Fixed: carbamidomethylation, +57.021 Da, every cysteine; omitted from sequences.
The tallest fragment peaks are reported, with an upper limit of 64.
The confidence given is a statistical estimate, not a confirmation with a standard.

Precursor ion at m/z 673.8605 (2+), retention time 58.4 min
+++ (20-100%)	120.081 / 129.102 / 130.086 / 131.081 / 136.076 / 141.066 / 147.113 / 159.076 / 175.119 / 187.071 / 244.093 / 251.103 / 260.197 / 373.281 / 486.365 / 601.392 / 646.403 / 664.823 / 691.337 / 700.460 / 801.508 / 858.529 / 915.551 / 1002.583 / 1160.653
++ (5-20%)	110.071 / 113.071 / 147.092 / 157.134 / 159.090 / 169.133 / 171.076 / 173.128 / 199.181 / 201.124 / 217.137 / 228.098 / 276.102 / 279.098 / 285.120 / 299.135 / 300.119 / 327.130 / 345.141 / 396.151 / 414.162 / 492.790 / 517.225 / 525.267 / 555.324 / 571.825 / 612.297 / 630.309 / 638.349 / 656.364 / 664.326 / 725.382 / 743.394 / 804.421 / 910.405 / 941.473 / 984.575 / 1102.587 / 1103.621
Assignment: GEGTSGGTVDILLK
Confidence: 99%
PTMs: none | Calculated monoisotopic mass: 1345.7089 Da | Precursor mass error: -1.8 ppm | Bond coverage: 12 of 13 | Measured neutral mass: 1345.706 Da
Interpreted peaks: 129.102 is y1-H2O, 130.086 is y1-NH3, 147.113 is y1, 159.076 is a2, 173.128 is internal-TV-CO, 187.071 is b2, 201.124 is internal-TV, 244.093 is b3, 260.197 is y2, 327.130 is b4-H2O, 345.141 is b4, 373.281 is y3, 414.162 is b5-H2O, 486.365 is y4, 492.790 is y10-H2O^2, 571.825 is y12-H2O^2, 601.392 is y5, 700.460 is y6, 801.508 is y7, 858.529 is y8, 915.551 is y9, 984.575 is y10-H2O, 1002.583 is y10, 1103.621 is y11, 1160.653 is y12

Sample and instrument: Enzyme: trypsin. Spectra were acquired by HCD fragmentation; the instrument was Orbitrap Exploris 480.